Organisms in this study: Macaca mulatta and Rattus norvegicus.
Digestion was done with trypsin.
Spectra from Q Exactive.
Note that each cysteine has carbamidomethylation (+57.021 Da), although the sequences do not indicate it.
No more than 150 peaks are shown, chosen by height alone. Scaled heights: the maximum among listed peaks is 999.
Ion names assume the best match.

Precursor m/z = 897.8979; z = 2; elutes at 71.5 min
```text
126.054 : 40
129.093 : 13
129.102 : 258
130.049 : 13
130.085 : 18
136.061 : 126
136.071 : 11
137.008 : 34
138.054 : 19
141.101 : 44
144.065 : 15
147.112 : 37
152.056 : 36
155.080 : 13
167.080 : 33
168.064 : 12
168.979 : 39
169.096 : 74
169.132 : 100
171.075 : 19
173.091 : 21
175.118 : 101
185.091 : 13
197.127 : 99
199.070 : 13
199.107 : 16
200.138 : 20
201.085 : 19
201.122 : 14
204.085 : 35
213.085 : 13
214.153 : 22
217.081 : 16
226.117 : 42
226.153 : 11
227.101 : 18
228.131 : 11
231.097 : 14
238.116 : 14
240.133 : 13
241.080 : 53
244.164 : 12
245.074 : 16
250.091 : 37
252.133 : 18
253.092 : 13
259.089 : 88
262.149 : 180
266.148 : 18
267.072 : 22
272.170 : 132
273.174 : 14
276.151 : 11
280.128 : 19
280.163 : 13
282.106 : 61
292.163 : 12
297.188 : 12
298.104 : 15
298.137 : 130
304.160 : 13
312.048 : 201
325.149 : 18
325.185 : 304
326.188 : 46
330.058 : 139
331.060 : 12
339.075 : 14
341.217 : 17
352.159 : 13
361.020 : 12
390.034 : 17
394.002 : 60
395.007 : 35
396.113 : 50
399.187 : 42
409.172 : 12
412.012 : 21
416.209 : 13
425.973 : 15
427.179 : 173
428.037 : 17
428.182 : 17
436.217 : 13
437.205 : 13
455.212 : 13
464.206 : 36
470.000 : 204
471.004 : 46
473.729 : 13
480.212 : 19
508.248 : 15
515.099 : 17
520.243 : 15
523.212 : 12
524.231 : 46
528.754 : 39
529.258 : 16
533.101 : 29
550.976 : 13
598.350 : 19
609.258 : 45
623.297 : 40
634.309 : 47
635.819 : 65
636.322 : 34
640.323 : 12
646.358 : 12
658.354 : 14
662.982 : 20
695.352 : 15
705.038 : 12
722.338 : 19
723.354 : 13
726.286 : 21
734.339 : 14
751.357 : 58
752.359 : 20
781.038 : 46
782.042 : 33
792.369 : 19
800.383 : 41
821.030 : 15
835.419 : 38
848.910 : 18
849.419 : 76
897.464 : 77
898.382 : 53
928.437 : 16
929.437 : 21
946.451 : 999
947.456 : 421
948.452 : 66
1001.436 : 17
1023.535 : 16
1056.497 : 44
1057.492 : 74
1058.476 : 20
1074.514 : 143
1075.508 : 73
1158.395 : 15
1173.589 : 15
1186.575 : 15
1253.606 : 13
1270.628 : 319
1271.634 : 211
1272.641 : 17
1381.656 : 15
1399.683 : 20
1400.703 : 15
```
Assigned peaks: 175.118 = y1 +R | 262.149 = y2 +S | 464.206 = y4 +SD | 634.309 = y6 +GL | 792.369 = y8 +GT | 946.451 = y10 +PG | 473.729 = y10++ | 1074.514 = y11 +Q | 1173.589 = y12 +V | 1270.628 = y13 +P | 635.819 = y13++ | 1399.683 = y14 +E | 267.072 = b2 +S[+79.9663]V | 396.113 = b3 +E | 928.437 = y10-H2O | 929.437 = y10-NH3 | 1056.497 = y11-H2O | 1057.492 = y11-NH3 | 528.754 = y11-H2O++ | 1253.606 = y13-NH3 | 1381.656 = y14-H2O | 169.096 = b2-H3PO4 | 298.137 = b3-H3PO4 | 427.179 = b4-H3PO4 | 524.231 = b5-H3PO4 | 623.297 = b6-H3PO4 | 751.357 = b7-H3PO4 | 848.910 = p-H3PO4++ | 155.080 = int PG | 169.132 = int PV-CO | 197.127 = int PV | 199.107 = int EP-CO | 200.138 = int VQ-CO | 201.122 = int LS | 226.117 = int QP | 227.101 = int EP | 228.131 = int VQ | 231.097 = int EE-CO | 241.080 = int EE-H2O | 259.089 = int EE | 325.185 = int PVQ | 455.212 = int VEEP | 326.188 = int PVQ isotope | 428.182 = b4-H3PO4 isotope | 529.258 = y11-H2O++ isotope | 636.322 = y13++ isotope | 752.359 = b7-H3PO4 isotope | 947.456 = y10 isotope | 948.452 = y10 2nd isotope | 1075.508 = y11 isotope | 1271.634 = y13 isotope | 1272.641 = y13 2nd isotope
Hits:
1. S[+79.9663]VEEPVQPGGTGLSDSR 99%
Monoisotopic mass: 1793.7833 Da; Backbone bonds with an ion: 11 of 16; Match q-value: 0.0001; Protein match: Kinesin light chain (Klc2, A0A8I5Y868); Protein positions: 659-675; Protein's organism: Rattus norvegicus; Stretches of unproven order: S1-V2, P8-G9, G10-T11, G12-L13, S14-D15